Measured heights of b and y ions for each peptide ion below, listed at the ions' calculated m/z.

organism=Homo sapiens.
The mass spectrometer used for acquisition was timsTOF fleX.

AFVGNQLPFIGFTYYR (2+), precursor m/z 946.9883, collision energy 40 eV
806.383 547 y6
974.509 285 b9
1066.536 999 y8
1087.594 476 b10
1163.588 928 y9

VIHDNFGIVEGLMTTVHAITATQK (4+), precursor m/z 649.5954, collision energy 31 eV
579.289 90 b5
707.890 74 y13 2+
783.378 100 b7
800.922 29 y15 2+
814.411 32 b15 2+
850.456 87 y16 2+
906.998 214 y17 2+
935.509 172 y18 2+
967.993 108 b18 2+
968.552 468 y9
995.531 999 b9
1009.043 26 y19 2+
1024.535 61 b19 2+
1069.600 225 y10
1124.573 206 b10
1170.648 211 y11
1181.595 193 b11

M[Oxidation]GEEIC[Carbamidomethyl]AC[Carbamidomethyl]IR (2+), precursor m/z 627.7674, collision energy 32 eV
679.301 462 y5
921.428 999 y7
967.332 419 b8
1050.471 666 y8
1107.492 311 y9

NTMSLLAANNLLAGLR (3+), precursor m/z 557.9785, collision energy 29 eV
756.473 999 y7
870.516 190 y8
941.553 619 y9
1012.590 634 y10
1030.499 555 b10
1125.674 919 y11

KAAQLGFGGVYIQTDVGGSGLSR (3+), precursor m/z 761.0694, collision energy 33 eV
929.520 329 b10
948.474 926 y10
1010.529 999 b21 2+
1076.533 609 y11
1092.584 341 b11

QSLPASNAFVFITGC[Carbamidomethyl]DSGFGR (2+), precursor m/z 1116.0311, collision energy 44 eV
798.320 266 y7
855.341 632 y8
956.389 999 y9
1015.521 468 b10
1069.473 493 y10
1162.589 594 b11
1216.542 417 y11
1315.610 771 y12

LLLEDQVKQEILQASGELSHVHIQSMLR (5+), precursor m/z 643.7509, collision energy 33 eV
712.388 364 b6
797.412 200 y14 2+
811.456 378 b7
832.930 185 y15 2+
884.477 278 y7
896.960 471 y16 2+
939.551 78 b8
953.502 999 y17 2+
983.545 321 y8
1010.044 357 y18 2+
1067.609 78 b9
1120.604 171 y9
1196.652 86 b10

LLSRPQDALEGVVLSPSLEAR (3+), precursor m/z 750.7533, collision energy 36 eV
689.888 632 b13 2+
872.484 122 y8
881.484 387 b8
971.552 999 y9
994.568 479 b9
1012.542 724 y19 2+
1070.620 285 y10
1123.611 122 b10
1127.642 143 y11
1180.632 775 b11

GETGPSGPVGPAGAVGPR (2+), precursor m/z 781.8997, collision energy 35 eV
781.432 182 y9
782.368 999 b9
977.553 272 y11
1007.479 311 b12
1034.574 324 y12
1064.501 272 b13
1121.606 169 y13
1135.538 65 b14
1218.659 71 y14

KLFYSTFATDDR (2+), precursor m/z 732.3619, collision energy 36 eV
724.326 999 y6
912.406 185 y8
958.503 628 b8
1075.469 214 y9
1222.537 685 y10

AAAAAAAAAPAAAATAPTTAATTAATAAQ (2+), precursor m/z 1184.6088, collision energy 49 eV
808.431 333 b11
879.468 818 b12
950.505 696 b13
977.490 969 y11
1021.543 636 b14
1122.590 999 b15
1175.590 726 y13

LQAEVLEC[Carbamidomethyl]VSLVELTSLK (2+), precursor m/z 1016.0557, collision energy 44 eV
783.425 142 b7
902.556 148 y8
943.455 413 b8
989.588 999 y9
1042.524 537 b9
1088.656 278 y10
1129.556 265 b10
1377.729 68 y12